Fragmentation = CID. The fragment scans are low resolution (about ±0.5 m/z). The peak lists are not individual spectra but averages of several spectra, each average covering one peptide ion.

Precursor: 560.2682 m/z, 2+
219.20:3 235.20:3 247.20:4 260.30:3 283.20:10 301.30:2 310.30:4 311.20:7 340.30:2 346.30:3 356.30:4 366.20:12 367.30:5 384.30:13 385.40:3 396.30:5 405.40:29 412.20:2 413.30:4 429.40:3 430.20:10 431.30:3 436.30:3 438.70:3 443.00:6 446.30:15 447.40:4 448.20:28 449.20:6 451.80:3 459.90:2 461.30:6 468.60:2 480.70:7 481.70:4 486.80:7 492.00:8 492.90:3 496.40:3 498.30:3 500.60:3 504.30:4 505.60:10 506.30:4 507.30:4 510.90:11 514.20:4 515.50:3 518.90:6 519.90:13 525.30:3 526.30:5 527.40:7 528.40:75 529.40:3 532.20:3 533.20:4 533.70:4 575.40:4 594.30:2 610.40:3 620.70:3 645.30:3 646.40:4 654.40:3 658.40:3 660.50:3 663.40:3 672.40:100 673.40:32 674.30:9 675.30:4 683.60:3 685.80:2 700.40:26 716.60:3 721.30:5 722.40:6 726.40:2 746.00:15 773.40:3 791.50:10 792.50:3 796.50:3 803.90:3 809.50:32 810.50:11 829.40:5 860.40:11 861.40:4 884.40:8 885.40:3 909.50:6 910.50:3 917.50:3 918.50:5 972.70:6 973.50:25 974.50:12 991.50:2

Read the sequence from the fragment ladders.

A neutral mass of 1118.522 Da follows from the precursor at m/z 560.2682 with charge 2+.

The y series goes from the C-terminus, and its starting value is water plus a proton (19.018):
y2 260.30: +241.28 = tentatively K/Q + L/I, order unknown
y3 446.30: +186.00 = W
y4 575.40: +129.10 = E
y5 672.40: +97.00 = P
y6 809.50: +137.10 = H
MH+ - last y ion: 310.03 = tentatively F + Y, or M(+15.99) + Y, order unknown

With a proton (1.007) as the starting point, the b ladder from the N-terminus reads:
b2 311.20: +310.19 = tentatively F + Y, or M(+15.99) + Y, order unknown
b3 448.20: +137.00 = H
b5 674.30: +226.10 = tentatively E + P, or L/I + L/I, order unknown
b6 860.40: +186.10 = W
b7 973.50: +113.10 = L/I
Step from the final b ion to the whole peptide (MH+ - H2O): 128.02 = K/Q

Combined: [gap 310.19]HPEWL(K/Q). These steps give only the mass of each gap. L stands for leucine or isoleucine, which have the same mass.

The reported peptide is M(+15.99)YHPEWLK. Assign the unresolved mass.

310.19 Da is M(+15.99)Y, whose residues add up to 310.099.
Calculated mass 1118.522 Da; observed 1118.522 Da.

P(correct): 0.99
Peak annotations:
- 672.40: y5
- 673.40: y5 isotope
- 809.50: y6
- 405.40: y6^2
- 448.20: b3
- 973.50: b7
- 446.30: y3
- 974.50: b7 isotope
- 860.40: b6
- 810.50: y6 isotope
- 430.20: b3-H2O
- 791.50: y6-H2O
- 283.20: a2
- 674.30: b5
- 311.20: b2
- 449.20: b3 isotope
- 575.40: y4
- 861.40: b6 isotope
- 675.30: b5 isotope
- 447.40: y3 isotope
- 654.40: y5-H2O
- 431.30: b3-H2O isotope
- 260.30: y2